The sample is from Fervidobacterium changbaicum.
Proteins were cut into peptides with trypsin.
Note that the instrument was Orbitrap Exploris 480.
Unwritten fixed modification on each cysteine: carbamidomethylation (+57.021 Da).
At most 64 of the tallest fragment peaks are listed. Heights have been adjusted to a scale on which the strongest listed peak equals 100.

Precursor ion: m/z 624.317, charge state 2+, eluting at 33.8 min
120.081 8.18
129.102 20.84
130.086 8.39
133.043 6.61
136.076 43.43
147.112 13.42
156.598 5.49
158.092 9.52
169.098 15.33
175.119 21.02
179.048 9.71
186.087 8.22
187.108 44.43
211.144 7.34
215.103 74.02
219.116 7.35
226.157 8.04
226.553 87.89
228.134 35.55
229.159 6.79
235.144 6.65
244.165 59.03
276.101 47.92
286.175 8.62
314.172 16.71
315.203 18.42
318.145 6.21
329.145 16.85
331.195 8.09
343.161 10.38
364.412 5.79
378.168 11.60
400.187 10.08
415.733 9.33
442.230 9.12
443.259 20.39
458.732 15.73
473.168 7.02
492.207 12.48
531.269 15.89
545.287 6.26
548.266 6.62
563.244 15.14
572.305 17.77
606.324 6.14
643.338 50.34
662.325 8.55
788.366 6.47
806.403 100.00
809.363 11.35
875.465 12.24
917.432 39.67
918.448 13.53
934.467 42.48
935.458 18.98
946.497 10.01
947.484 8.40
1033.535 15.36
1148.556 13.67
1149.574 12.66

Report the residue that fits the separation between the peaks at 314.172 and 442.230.
Measured gap 128.058 versus residue mass 128.059: a match to glutamine (Q).

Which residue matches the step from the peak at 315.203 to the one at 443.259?
The gap is 128.056, which matches glutamine (Q), residue mass 128.059.

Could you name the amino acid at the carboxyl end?
Lysine, written K.

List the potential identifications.
VDVQYAEQAPK, 99%

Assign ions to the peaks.
806.40 y7, 215.10 b2, 244.17 y2, 643.34 y6, 187.11 a2, 136.08 Imm-Y, 934.47 y8, 917.43 y8-NH3, 228.13 internal VQ, 129.10 y1-H2O, 443.26 y4, 315.20 y3, 572.31 y5, 329.15 internal AEQ, 314.17 b3, 458.73 y8-H2O++, 1033.54 y9, 169.10 internal AP, 1148.56 y10, 147.11 y1, 492.21 internal QYAE, 343.16 internal DVQ, 442.23 b4, 286.18 a3, 130.09 y1-NH3, 226.16 y2-H2O

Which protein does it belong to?
Histidine--tRNA ligase (hisS, A0ABX5QSQ8), residues 209 to 219.